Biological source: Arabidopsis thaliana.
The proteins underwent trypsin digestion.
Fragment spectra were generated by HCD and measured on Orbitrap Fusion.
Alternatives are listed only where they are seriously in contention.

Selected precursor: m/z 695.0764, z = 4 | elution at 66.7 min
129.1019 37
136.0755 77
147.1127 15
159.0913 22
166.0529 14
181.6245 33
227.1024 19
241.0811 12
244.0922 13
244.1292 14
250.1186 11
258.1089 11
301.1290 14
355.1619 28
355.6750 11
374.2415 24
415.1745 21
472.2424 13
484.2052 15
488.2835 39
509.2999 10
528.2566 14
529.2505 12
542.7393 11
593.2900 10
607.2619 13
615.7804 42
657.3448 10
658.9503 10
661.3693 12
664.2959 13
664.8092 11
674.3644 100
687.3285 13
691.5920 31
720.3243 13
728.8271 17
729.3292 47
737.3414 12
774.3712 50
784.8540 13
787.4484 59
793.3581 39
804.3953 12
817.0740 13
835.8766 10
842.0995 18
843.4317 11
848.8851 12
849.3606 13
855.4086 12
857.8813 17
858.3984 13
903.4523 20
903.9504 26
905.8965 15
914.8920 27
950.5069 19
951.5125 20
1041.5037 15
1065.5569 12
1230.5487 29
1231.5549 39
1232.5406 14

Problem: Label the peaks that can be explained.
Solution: y1 +K = 147.1127, y3 +NI = 374.2415, y4 +N = 488.2835, y5 +W = 674.3644, y6 +L = 787.4484, y7 +Y = 950.5069, y12(2+) = 774.3712, b2 +KD = 244.1292, b4 +EV = 472.2424, b10 = 1230.5487, b10(2+) = 615.7804, b11(2+) +P = 664.2959, b12(2+) +E = 728.8271, y1-18 = 129.1019, y5-17 = 657.3448, b2-17 = 227.1024, b3-18 = 355.1619, b9-17(2+) = 542.7393, b10-17(2+) = 607.2619, b12-17(2+) = 720.3243, b15-17(2+) = 905.8965, internal EN = 244.0922, internal EQ = 258.1089, internal WN = 301.1290, internal WNN = 415.1745, internal EPEQ = 484.2052, internal LWNN = 528.2566, Y immonium = 136.0755, W immonium = 159.0913, y7+i = 951.5125, b10+i = 1231.5549

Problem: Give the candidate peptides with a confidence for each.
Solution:
1. KDEVKEENEEPEQENYLWNNIK, probability 99%

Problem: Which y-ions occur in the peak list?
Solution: y1, y3, y4, y5, y6, y7 and y12.

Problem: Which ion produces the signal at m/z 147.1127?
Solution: m/z: 147.1127 | Ion: y1 | Description: the last residue (K), charge 1+

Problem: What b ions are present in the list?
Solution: b2, b4, b10, b11 and b12.

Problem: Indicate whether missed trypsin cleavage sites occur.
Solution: The enzyme failed to cut after K1 and K5, giving a count of 2.